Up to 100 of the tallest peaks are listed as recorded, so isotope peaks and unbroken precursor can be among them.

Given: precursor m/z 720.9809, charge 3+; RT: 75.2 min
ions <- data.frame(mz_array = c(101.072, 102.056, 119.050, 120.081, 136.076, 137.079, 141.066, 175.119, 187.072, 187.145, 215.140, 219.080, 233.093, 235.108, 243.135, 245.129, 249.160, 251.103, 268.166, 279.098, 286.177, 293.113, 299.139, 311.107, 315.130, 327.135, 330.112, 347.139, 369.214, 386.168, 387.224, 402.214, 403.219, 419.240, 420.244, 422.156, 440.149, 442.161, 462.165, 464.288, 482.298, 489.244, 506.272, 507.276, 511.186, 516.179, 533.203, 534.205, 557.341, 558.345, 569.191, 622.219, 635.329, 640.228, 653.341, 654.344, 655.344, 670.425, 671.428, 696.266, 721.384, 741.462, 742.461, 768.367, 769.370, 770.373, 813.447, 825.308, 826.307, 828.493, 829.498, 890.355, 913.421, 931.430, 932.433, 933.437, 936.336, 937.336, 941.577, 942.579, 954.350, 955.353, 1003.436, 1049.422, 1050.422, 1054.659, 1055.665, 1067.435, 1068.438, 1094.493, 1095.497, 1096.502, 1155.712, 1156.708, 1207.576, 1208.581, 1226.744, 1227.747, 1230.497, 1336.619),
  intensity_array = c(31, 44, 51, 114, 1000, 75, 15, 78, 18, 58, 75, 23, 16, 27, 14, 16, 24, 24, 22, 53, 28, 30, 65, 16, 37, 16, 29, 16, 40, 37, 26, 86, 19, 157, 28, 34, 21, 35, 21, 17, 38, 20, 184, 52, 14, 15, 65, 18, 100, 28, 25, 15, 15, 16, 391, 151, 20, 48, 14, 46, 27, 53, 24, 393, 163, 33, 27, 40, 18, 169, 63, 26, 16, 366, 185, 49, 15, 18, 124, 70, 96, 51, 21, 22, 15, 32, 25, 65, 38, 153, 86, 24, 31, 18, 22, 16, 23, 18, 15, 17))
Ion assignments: 175.119: y1 +R; 419.240: y3 +PF; 506.272: y4 +S; 653.341: y5 +F; 768.367: y6 +D; 931.430: y7 +Y; 1094.493: y8 +Y; 1207.576: y9 +L; 1336.619: y10 +E; 187.072: b2 +AD; 315.130: b3 +Q; 386.168: b4 +A; 533.203: b5 +M[Oxidation]; 696.266: b6 +Y; 825.308: b7 +E; 954.350: b8 +E; 1067.435: b9 +L; 1230.497: b10 +Y; 402.214: y3-NH3; 489.244: y4-NH3; 245.129: y4-NH3^2+; 635.329: y5-H2O; 913.421: y7-H2O; 516.179: b5-NH3; 890.355: b8-CH4SO; 936.336: b8-H2O; 1003.436: b9-CH4SO; 1049.422: b9-H2O; 215.140: internal-EL-CO; 219.080: internal-AM[Oxidation]; 235.108: internal-FS; 243.135: internal-EL; 251.103: internal-YD-CO; 279.098: internal-YD; 293.113: internal-YE; 299.139: internal-YY-CO; 311.107: internal-M[Oxidation]Y; 327.135: internal-YY; 347.139: internal-QAM[Oxidation]; 422.156: internal-YEE; 440.149: internal-M[Oxidation]YE; 442.161: internal-YYD; 462.165: internal-DQAM[Oxidation]; 511.186: internal-AM[Oxidation]YE; 569.191: internal-M[Oxidation]YEE; 101.072: immonium Q; 102.056: immonium E; 120.081: immonium F; 136.076: immonium Y; 137.079: immonium Y isotope; 403.219: y3-NH3 isotope; 420.244: y3 isotope; 507.276: y4 isotope; 534.205: b5 isotope; 654.344: y5 isotope; 655.344: y5 2nd isotope; 769.370: y6 isotope; 770.373: y6 2nd isotope; 826.307: b7 isotope; 932.433: y7 isotope; 933.437: y7 2nd isotope; 955.353: b8 isotope; 1050.422: b9-H2O isotope; 1068.438: b9 isotope; 1095.497: y8 isotope; 1096.502: y8 2nd isotope; 1208.581: y9 isotope
Peptide call: ADQAM[Oxidation]YEELYYDFSPFR (firm, 99%)
Modified residues: oxidation on M5 | Chemical formula: C99H133N21O32S | Precursor mass error: +2.9 ppm | Bond coverage: 14 of 16 | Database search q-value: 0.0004 | Residues whose order the peaks leave open: A1-D2, P15-F16

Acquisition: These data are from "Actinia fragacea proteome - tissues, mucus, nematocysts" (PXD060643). The material is from Actinia fragacea. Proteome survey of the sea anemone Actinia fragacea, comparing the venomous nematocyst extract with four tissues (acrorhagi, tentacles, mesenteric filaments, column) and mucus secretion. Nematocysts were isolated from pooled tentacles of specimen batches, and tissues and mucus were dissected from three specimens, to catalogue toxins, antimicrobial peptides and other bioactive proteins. Experimental condition: extract: SDT buffer protein extract, trypsin digest. Protease: trypsin. Data were collected with HCD fragmentation on Q Exactive HF.